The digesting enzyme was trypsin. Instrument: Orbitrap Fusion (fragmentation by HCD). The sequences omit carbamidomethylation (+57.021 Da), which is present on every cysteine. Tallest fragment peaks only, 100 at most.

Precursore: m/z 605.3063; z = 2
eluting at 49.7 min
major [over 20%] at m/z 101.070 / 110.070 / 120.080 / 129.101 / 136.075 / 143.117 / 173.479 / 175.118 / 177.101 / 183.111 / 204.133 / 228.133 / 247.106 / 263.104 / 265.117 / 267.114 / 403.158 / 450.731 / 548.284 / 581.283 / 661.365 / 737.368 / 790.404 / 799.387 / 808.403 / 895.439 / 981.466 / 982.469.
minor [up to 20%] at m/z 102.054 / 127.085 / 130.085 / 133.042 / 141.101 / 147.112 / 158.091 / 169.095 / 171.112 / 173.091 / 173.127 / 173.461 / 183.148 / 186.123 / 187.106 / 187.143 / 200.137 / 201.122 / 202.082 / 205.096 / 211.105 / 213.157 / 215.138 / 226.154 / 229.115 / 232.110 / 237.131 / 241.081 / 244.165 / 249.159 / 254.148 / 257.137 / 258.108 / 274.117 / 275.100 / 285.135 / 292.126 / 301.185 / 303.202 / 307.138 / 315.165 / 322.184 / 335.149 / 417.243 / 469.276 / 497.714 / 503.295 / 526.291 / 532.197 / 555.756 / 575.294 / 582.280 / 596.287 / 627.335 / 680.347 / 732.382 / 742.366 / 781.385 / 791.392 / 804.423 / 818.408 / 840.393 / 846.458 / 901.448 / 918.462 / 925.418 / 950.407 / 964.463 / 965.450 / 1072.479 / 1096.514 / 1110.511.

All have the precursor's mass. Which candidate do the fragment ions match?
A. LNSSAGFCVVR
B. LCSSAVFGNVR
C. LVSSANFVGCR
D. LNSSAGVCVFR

LNSSAGVCVFR, candidate D.

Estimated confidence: firm, 99%
Identified fragments: {"120.080": "imm(F)", "133.042": "imm(C(cam))", "158.091": "y1-NH3", "175.118": "y1", "200.137": "a2", "211.105": "b2-NH3", "228.133": "b2", "315.165": "b3", "322.184": "y2", "581.283": "y4", "596.287": "precursor-H2O^2", "680.347": "y5", "737.368": "y6", "791.392": "y7-NH3", "808.403": "y7", "895.439": "y8", "964.463": "y9-H2O", "965.450": "y9-NH3", "982.469": "y9", "1096.514": "y10"}